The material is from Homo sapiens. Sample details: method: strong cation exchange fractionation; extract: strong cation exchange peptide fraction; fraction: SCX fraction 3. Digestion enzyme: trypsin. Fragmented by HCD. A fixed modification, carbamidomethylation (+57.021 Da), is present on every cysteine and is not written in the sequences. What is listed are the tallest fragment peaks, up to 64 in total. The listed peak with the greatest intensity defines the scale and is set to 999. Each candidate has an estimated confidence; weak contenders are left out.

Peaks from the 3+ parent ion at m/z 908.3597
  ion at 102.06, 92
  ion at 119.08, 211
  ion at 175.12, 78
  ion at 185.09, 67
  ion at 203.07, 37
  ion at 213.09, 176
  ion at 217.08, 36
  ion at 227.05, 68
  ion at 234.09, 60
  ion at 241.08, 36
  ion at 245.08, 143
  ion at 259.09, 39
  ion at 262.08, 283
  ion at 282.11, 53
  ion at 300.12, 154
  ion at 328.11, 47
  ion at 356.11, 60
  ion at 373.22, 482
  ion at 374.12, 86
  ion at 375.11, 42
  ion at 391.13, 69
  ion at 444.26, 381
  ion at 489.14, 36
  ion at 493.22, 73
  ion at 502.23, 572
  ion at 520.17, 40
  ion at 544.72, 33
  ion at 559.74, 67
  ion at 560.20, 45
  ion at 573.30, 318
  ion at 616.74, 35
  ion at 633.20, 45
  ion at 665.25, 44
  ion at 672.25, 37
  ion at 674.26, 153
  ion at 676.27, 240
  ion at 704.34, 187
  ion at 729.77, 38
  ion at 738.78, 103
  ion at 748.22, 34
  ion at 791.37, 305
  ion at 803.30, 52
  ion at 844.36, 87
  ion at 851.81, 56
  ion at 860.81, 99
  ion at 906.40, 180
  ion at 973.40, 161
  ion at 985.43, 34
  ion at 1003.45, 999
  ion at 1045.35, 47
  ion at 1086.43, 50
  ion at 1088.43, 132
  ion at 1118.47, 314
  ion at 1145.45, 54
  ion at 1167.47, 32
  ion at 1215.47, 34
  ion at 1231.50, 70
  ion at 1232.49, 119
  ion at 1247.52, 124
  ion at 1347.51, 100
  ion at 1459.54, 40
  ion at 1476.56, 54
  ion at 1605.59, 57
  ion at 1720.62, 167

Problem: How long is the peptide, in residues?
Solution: The peptide is 24 residues long.

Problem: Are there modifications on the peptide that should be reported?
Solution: No, none to report.

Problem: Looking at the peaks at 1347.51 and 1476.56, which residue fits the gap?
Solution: It works out to 129.05, which fits glutamate (E) (residue mass 129.04).

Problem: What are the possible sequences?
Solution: TCEERPAEDGSDEEDPDSMEAPTR (confidence 99%)

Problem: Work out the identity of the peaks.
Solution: imm E (102.06) | y_1 (175.12) | int. DP-CO (185.09) | int. SD (203.07) | int. DP (213.09) | int. ED-CO (217.08) | a_2 (234.09) | int. EE-H2O (241.08) | int. ED (245.08) | int. EE (259.09) | b_2 (262.08) | int. PDS-H2O (282.11) | int. PDS (300.12) | int. DPD (328.11) | int. DEE-H2O (356.11) | y_3 (373.22) | int. DEE (374.12) | int. DGSD (375.11) | b_3 (391.13) | y_4 (444.26) | int. DEED (489.14) | y_9-H2O²⁺ (493.22) | y_9²⁺ (502.23) | b_4 (520.17) | b_9²⁺ (544.72) | y_10²⁺ (559.74) | int. PDSME (560.20) | y_5 (573.30) | b_11²⁺ (616.74) | b_12-H2O²⁺ (665.25) | b_12²⁺ (674.26) | b_5 (676.27) | y_6 (704.34) | b_13-H2O²⁺ (729.77) | b_13²⁺ (738.78) | y_7 (791.37) | b_14²⁺ (803.30) | b_7 (844.36) | b_15-H2O²⁺ (851.81) | b_15²⁺ (860.81) | y_8 (906.40) | b_8 (973.40) | y_9-H2O (985.43) | y_9 (1003.45) | b_9 (1088.43) | y_10 (1118.47) | b_10 (1145.45) | y_22²⁺ (1231.50) | b_11 (1232.49) | y_11 (1247.52) | b_12 (1347.51) | b_13 (1476.56) | b_14 (1605.59) | b_15 (1720.62)

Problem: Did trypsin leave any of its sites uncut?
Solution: It has none.

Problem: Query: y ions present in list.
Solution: y1, y3, y4, y5, y6, y7, y8, y9, y10, y11 and y22.

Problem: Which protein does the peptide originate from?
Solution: WD repeat-containing protein 55 (WDR55, Q9H6Y2), residues 4 to 27.